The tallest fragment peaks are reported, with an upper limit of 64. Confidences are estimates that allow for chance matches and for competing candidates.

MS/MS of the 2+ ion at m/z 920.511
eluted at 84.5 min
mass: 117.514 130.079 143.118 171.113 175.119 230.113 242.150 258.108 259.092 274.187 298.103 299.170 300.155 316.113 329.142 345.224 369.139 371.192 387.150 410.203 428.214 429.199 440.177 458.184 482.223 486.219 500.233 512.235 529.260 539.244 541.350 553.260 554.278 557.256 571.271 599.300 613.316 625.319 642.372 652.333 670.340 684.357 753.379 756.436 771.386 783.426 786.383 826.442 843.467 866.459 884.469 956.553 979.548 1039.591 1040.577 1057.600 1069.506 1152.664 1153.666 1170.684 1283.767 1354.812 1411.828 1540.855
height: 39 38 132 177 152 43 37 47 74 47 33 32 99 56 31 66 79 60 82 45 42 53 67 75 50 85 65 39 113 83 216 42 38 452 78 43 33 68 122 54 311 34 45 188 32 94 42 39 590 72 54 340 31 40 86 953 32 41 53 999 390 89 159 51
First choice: AVEEGAIITLSNTPVAVR - confident, 99%
PTMs: none; Formula: C80H138N22O27; Intensity explained: 84%; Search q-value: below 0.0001; Protein match: Enoyl-[acyl-carrier-protein] reductase [NADH] (DWX27_08465, A0A3E4KTZ4); Neutral mass: 1839.007 Da
Explained peaks: 143.118 (a2), 171.113 (b2), 175.119 (y1), 242.150 (internal GAI), 258.108 (internal EGA), 259.092 (internal EE), 274.187 (y2), 298.103 (internal EEG-H2O), 300.155 (b3), 316.113 (internal EEG), 345.224 (y3), 371.192 (internal EGAI), 387.150 (internal EEGA), 429.199 (b4), 486.219 (b5), 529.260 (a6), 539.244 (b6-H2O), 541.350 (y5), 557.256 (b6), 652.333 (b7-H2O), 670.340 (b7), 756.436 (y7), 783.426 (b8), 826.442 (y8-NH3), 843.467 (y8), 866.459 (b9-H2O), 884.469 (b9), 956.553 (y9), 979.548 (b10-H2O), 1039.591 (y10-H2O), 1040.577 (y10-NH3), 1057.600 (y10), 1152.664 (y11-H2O), 1153.666 (y11-NH3), 1170.684 (y11), 1283.767 (y12), 1354.812 (y13), 1411.828 (y14), 1540.855 (y15)

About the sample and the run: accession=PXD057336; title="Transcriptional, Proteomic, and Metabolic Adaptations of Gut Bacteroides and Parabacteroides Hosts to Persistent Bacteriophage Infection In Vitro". The protein sample was treated with trypsin for digestion. For these measurements the instrument was Orbitrap Exploris 480 and fragmentation was done by HCD.